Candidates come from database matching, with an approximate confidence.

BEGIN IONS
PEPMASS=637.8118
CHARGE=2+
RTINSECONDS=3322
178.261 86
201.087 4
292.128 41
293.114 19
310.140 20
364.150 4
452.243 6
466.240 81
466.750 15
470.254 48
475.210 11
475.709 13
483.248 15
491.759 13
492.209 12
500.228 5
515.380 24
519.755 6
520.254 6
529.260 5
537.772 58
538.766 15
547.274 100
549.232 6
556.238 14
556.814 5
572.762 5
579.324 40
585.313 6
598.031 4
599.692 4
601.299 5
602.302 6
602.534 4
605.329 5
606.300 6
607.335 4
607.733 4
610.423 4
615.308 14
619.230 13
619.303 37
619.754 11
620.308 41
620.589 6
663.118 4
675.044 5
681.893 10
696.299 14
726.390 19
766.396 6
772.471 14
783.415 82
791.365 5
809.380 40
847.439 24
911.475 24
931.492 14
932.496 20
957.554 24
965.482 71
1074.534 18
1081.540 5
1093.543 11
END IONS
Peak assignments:
y2 +QY	310.140
y3 +R	466.240
y4 +L	579.324
y5 +F	726.390
y6 +G	783.415
y7 +Q	911.475
y8 +Y	1074.534
y8(2+)	537.772
b2 +AE	201.087
b3 +Y	364.150
b4 +Q	492.209
b5 +G	549.232
b6 +F	696.299
b7 +L	809.380
b8 +R	965.482
b8(2+)	483.248
b9 +Q	1093.543
b9(2+)	547.274
y2-H2O	292.128
y2-NH3	293.114
y6-NH3	766.396
y8-NH3(2+)	529.260
b7-H2O	791.365
b9-NH3(2+)	538.766
Peptide matches:
1) AEYQGFLRQY (high)
PTMs: none
Formula: C59H83N15O17
Theoretical neutral mass: 1273.6091 Da
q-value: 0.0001
Source protein: Tyrosine-protein kinase Fes/Fps (FES, P07332)
Protein positions: 259-268
Observed mass: 1273.609 Da

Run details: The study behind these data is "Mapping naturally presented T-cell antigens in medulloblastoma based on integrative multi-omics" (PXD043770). The biological material was derived from Homo sapiens. Recorded for this sample: material: brain tumor tissue; clinical group: medulloblastoma; extract: HLA class I immunoprecipitation (W6/32). Protease digestion: not performed. Fragmentation by CID; spectra measured on Orbitrap Fusion Lumos.